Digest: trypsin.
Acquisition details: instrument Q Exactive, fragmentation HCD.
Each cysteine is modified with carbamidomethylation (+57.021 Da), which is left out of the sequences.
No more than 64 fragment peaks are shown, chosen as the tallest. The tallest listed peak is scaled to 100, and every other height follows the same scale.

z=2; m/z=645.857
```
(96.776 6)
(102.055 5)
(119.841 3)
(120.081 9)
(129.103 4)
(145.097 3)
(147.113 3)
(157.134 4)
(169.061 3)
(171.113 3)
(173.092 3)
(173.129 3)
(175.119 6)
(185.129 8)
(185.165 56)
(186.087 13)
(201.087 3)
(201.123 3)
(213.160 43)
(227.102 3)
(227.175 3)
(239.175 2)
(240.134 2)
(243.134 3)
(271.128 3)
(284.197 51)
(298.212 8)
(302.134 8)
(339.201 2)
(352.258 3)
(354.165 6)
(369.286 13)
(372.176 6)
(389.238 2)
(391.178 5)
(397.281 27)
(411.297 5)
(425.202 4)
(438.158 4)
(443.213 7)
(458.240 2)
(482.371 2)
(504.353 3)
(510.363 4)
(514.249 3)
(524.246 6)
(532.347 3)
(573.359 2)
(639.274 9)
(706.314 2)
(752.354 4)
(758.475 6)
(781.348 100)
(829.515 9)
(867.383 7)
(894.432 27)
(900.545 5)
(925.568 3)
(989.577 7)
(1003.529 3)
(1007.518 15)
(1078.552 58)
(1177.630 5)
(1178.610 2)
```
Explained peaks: -
Leading candidate: not identified
Measured neutral mass: 1289.699 Da